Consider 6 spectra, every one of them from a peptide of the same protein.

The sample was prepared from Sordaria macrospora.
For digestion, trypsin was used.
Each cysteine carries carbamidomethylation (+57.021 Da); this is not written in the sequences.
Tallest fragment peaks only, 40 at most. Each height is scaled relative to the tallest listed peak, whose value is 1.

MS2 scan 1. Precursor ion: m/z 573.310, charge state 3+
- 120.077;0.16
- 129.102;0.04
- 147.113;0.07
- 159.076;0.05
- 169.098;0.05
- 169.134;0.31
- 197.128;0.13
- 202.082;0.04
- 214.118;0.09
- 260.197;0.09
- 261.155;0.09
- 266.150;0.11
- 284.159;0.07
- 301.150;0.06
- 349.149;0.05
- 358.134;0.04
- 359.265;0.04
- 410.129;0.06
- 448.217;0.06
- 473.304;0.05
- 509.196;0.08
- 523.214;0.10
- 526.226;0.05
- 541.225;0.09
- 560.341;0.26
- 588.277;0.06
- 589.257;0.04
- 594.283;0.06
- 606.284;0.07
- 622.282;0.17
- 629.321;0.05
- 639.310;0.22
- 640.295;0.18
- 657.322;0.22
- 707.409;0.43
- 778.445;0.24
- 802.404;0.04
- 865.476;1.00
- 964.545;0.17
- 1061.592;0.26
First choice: VNGEGSLPVSAFSNVLK
Certainty: 0.99
Peaks accounted for: y1-H2O (129.102), y1 (147.113), int(SA) (159.076), int(PV-CO) (169.134), int(PV) (197.128), int(SN) (202.082), b2 (214.118), y2 (260.197), int(PVS-H2O) (266.150), int(PVS) (284.159), int(SNV) (301.150), int(FSN) (349.149), int(NGEG) (358.134), y3 (359.265), int(FSNV) (448.217), y4 (473.304), b6-H2O (526.226), y5 (560.341), a7 (629.321), b7-H2O (639.310), b7-NH3 (640.295), b7 (657.322), y6 (707.409), y7 (778.445), y8 (865.476), y9 (964.545), y10 (1061.592)

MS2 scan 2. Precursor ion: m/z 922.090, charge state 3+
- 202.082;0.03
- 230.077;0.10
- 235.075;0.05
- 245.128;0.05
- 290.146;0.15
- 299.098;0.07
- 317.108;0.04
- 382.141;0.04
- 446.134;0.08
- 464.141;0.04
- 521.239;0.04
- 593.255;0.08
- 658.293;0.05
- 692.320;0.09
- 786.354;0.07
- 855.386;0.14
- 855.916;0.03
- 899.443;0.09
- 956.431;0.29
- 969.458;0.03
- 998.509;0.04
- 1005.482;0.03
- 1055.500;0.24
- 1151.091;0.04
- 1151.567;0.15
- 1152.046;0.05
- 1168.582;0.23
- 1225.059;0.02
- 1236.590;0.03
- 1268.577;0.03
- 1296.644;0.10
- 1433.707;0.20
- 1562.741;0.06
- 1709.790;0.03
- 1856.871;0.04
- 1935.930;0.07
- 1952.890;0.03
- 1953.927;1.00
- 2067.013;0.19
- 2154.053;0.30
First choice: NDSM[Oxidation]FSLPFFEHQLVTYVTSDDR
Certainty: 0.99
Peaks accounted for: a2 (202.082), b2 (230.077), int(SM[Oxidation]) (235.075), int(PF) (245.128), y2 (290.146), b3-H2O (299.098), b3 (317.108), int(SM[Oxidation]F) (382.141), b4-H2O (446.134), b4 (464.141), int(PFFE) (521.239), y5 (593.255), int(PFFEH) (658.293), y6 (692.320), int(PFFEHQ) (786.354), y7 (855.386), y8 (956.431), y9 (1055.500), y10-NH3 (1151.567), y10 (1168.582), y11 (1296.644), y12 (1433.707), y13 (1562.741), y15 (1856.871), y16-H2O (1935.930), y16 (1953.927), y17 (2067.013), y18 (2154.053)

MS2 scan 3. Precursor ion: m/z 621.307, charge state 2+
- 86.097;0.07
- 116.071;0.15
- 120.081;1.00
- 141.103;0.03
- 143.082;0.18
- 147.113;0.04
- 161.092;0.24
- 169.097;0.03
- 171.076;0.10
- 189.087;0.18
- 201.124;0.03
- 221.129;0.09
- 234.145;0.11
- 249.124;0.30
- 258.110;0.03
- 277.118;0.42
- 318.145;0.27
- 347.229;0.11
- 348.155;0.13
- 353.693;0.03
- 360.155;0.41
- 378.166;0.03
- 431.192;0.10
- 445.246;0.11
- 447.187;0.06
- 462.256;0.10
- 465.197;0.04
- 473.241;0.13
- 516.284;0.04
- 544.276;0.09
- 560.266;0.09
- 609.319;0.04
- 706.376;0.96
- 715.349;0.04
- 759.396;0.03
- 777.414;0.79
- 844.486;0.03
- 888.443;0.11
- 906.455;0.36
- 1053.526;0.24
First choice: STFEAPFDISK
Certainty: 0.99
Peaks accounted for: imm. L/I (86.097), imm. F (120.081), int(AP-CO) (141.103), y1 (147.113), a2 (161.092), int(AP) (169.097), b2-H2O (171.076), b2 (189.087), int(IS) (201.124), int(TF-CO) (221.129), y2 (234.145), int(TF) (249.124), int(FE) (277.118), b3-H2O (318.145), y3 (347.229), int(FEA) (348.155), y6^2 (353.693), int(PFD) (360.155), int(TFE) (378.166), int(APFD) (431.192), b4-H2O (447.187), y4 (462.256), b4 (465.197), int(PFDI) (473.241), y5 (609.319), y6 (706.376), y7-H2O (759.396), y7 (777.414), y8-H2O (888.443), y8 (906.455), y9 (1053.526)

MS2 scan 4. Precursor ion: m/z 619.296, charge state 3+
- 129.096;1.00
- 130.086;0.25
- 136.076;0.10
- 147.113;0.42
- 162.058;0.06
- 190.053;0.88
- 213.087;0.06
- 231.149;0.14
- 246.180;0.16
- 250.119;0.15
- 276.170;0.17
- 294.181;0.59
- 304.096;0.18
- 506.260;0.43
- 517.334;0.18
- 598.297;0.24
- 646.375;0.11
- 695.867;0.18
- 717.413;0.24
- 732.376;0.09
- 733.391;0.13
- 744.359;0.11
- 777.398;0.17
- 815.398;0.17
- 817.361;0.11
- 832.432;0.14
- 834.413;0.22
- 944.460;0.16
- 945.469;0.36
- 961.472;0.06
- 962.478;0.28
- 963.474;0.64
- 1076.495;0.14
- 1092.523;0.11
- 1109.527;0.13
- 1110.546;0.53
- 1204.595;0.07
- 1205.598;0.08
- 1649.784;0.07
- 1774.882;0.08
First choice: [Acetyl]-M[Oxidation]NYGKKDEDAETGLVK
Certainty: 0.99
Peaks accounted for: y1-NH3 (130.086), imm. Y (136.076), y1 (147.113), a1 (162.058), b1 (190.053), y2 (246.180), b2 (304.096), y5 (517.334), y6 (646.375), y7 (717.413), y8 (832.432), y9-NH3 (944.460), y9 (961.472), y10 (1076.495), y11 (1204.595), y11 iso1 (1205.598), y15-NH3 (1649.784)

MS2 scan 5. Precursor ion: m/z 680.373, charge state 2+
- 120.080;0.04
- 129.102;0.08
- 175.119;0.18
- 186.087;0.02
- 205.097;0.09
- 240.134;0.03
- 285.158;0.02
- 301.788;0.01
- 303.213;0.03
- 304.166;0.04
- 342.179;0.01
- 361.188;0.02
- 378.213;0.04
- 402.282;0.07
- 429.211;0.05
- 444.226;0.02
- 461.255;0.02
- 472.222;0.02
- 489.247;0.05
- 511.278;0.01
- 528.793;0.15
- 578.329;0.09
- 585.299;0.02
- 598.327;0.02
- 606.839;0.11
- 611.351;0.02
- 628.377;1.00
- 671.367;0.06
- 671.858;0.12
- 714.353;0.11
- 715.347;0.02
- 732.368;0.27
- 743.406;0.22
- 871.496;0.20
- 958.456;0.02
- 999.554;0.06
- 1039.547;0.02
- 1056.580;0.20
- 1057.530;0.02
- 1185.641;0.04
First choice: FGVGQKDPEVKR
Certainty: 0.99
Peaks accounted for: imm. F (120.080), y1 (175.119), int(GQ) (186.087), b2 (205.097), int(VGQ) (285.158), y2 (303.213), b3 (304.166), int(GVGQ) (342.179), b4 (361.188), y3 (402.282), int(GQKD) (429.211), b5-NH3 (472.222), b5 (489.247), y9^2 (528.793), y10^2 (578.329), y11-NH3^2 (598.327), y11^2 (606.839), y5-NH3 (611.351), y5 (628.377), parent-H2O^2 (671.367), parent-NH3^2 (671.858), b7-H2O (714.353), b7-NH3 (715.347), b7 (732.368), y6 (743.406), y7 (871.496), b9 (958.456), y8 (999.554), y9-NH3 (1039.547), y9 (1056.580), b10 (1057.530)

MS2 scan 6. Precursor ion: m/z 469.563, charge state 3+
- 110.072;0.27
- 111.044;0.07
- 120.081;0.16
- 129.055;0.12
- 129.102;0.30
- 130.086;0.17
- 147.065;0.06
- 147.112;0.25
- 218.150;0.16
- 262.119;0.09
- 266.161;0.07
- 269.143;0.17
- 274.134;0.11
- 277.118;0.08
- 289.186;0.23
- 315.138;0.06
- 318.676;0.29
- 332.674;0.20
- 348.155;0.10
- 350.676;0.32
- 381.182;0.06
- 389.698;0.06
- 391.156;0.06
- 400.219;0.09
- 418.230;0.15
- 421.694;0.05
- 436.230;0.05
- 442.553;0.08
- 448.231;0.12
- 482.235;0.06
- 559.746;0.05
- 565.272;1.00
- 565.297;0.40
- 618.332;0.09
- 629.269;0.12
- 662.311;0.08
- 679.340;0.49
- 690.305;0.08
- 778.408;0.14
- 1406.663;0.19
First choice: HKSEM[Oxidation]VNFEAAK
Certainty: 0.99
Peaks accounted for: imm. H (110.072), imm. F (120.081), y1-H2O (129.102), y1-NH3 (130.086), y1 (147.112), y2 (218.150), int(NF) (262.119), b2 (266.161), int(FE) (277.118), y3 (289.186), b5^2 (315.138), int(FEA) (348.155), y4-H2O (400.219), y4 (418.230), b7^2 (421.694), parent-CH4SO^3 (448.231), b4 (482.235), b9^2 (559.746), b5-CH4SO (565.272), y5 (565.297), b5 (629.269), y6-NH3 (662.311), y6 (679.340), y7 (778.408), parent (1406.663)

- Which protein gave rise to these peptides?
  Coatomer subunit gamma (SMACR_05435, A0A8S8ZPL8).

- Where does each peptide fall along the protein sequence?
  MNYGKKDEDAETGLVK (1-16), HKSEMVNFEAAK (278-289), FGVGQKDPEVKR (515-526), NDSMFSLPFFEHQLVTYVTSDDR (567-589), STFEAPFDISK (590-600), VNGEGSLPVSAFSNVLK (753-769).

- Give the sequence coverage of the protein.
  91 of 916 residues covered (10%).